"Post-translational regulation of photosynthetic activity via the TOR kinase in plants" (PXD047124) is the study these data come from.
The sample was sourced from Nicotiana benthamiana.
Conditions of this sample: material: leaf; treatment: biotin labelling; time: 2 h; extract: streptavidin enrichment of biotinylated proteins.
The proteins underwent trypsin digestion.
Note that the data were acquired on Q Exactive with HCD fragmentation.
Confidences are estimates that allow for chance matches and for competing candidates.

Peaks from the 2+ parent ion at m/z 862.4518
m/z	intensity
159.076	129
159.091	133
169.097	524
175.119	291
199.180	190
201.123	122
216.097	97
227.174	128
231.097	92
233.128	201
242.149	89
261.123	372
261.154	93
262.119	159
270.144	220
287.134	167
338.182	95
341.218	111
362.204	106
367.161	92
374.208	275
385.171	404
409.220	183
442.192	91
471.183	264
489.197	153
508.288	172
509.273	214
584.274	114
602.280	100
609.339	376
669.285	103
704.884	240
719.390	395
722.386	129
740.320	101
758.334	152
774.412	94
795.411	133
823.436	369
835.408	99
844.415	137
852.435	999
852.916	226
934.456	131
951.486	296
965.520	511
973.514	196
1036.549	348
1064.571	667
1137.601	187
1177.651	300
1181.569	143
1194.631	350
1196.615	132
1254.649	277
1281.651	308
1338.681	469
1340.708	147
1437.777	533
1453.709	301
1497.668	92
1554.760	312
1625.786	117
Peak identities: 261.15 -> y3 | 362.20 -> y4 | 509.27 -> y5 | 722.39 -> y7 | 823.44 -> y8 | 951.49 -> y9 | 1064.57 -> y10 | 1177.65 -> y11 | 1340.71 -> y12 | 1437.78 -> y13 | 719.39 -> y13++ | 159.08 -> b2 | 287.13 -> b3 | 934.46 -> y9-NH3 | 774.41 -> y14-H2O++ | 367.16 -> b4-NH3 | 216.10 -> int. TGG | 374.21 -> int. PYI
Plausible peptides:
1. TGQPYILQTNVFTGGK (very high, 99%)
Mods: none
Elemental formula: C78H122N20O24
Mass error: -2.9 ppm
Share of listed intensity explained: 29%
Backbone bonds with an ion: 11 of 15
Precursor neutral mass: 1722.889 Da
Residues whose order the peaks leave open: T1-G2, N10-V11, G14-K16